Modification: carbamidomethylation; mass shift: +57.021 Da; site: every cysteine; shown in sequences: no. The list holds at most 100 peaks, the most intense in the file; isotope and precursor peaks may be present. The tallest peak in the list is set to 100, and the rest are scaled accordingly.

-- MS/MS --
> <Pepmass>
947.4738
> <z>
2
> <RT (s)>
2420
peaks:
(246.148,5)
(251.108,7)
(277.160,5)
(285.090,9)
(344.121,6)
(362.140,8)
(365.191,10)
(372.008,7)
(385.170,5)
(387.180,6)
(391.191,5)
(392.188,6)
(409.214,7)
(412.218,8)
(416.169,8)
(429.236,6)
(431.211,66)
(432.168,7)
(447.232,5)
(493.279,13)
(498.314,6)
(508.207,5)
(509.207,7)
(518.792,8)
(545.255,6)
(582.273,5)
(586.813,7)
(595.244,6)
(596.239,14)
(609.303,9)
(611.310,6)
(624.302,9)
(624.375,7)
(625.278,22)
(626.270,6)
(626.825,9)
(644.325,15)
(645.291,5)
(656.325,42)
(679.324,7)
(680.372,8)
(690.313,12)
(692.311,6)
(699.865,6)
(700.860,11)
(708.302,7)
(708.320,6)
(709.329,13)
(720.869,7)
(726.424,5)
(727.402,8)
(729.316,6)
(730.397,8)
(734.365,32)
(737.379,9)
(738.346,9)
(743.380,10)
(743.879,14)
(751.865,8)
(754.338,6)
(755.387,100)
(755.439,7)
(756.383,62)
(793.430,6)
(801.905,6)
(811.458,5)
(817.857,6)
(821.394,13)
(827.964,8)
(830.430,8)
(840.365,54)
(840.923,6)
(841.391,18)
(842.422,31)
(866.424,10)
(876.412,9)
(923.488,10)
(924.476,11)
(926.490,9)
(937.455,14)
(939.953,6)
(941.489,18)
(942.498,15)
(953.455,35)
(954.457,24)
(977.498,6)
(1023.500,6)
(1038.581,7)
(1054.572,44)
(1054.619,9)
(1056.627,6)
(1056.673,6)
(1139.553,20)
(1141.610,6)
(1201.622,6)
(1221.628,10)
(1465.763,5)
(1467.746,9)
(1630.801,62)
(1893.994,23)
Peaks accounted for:
y2: 246.148
int(ETPG): 385.170
y3-17: 392.188
y3: 409.214
int(PGAVS): 412.218
b4: 431.211
int(SQES): 432.168
y5: 625.278
b7: 656.325
b8-18: 737.379
b8: 755.387
b8 iso1: 756.383
y7: 840.365
b9: 842.422
b10-18: 923.488
b10: 941.489
b10 iso1: 942.498
y8: 953.455
y8 iso1: 954.457
b11: 1054.572
y10: 1139.553
b12: 1141.610
b15-18: 1467.746
b16-18: 1630.801
Peptide: LSETPGAVSVISQESYIN
Assignment confidence: 99%
Chemical formula: C82H132N20O31
Monoisotopic mass: 1892.9367 Da
Error: -1.9 ppm
Matched intensity: 51%
Bonds covered: 10 of 17
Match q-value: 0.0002
Protein: TonB dependent receptor (CCNA_03615, A0A0H3CDK2)
Taxon: Caulobacter vibrioides
Observed mass: 1892.933 Da
Peptide ends: one end was not made by the enzyme

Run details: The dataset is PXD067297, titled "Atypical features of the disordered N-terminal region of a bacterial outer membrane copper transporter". Sample source (organism): Caulobacter vibrioides NA1000. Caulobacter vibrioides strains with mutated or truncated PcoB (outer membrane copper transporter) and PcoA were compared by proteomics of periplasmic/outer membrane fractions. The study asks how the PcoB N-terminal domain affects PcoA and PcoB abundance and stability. Sample conditions: strain: NA1000; medium: PYE. Cleaved with trypsin. Run on timsTOF Pro.